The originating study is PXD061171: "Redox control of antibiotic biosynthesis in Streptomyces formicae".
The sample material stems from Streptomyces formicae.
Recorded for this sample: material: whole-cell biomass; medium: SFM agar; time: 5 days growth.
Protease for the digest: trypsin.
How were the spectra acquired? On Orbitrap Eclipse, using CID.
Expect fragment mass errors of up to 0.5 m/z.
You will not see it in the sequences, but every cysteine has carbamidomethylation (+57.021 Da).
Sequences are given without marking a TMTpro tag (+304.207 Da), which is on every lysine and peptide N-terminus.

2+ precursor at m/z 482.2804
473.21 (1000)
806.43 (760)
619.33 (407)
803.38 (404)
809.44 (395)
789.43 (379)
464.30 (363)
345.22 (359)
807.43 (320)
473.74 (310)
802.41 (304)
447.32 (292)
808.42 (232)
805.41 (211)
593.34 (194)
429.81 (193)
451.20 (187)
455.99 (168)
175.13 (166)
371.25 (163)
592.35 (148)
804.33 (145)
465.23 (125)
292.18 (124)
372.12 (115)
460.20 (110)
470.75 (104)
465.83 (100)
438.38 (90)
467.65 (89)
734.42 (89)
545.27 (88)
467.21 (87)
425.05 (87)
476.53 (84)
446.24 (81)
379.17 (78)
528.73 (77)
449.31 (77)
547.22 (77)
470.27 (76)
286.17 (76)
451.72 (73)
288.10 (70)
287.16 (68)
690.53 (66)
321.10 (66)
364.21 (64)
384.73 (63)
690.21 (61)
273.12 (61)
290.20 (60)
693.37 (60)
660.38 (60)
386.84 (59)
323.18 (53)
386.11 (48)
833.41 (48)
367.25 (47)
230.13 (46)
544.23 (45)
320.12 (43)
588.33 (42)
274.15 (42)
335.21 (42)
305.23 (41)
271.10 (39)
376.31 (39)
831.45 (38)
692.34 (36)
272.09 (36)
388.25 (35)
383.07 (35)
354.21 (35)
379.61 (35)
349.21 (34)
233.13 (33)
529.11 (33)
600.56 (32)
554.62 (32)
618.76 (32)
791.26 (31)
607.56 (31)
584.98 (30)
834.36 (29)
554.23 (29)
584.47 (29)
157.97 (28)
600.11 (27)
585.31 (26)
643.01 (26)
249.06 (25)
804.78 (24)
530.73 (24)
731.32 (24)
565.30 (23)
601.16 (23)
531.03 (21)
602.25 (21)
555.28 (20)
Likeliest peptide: AAGDAVR
Certainty: 0.95
Lower-ranked matches: none found
PTMs: only the fixed ones
Calculated mass: 962.5470 Da
Precursor error: -0.8 ppm
Bond coverage: 6 of 6
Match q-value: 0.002
Precursor neutral mass: 962.546 Da
Fragment ions: y1+ (175.13); y2+ (274.15); y3+ (345.22); y4+ (460.20); y6+ (588.33); b1+ (376.31); b2+ (447.32); b4+ (619.33); b6+ (789.43); precursor-H2O++ (473.21)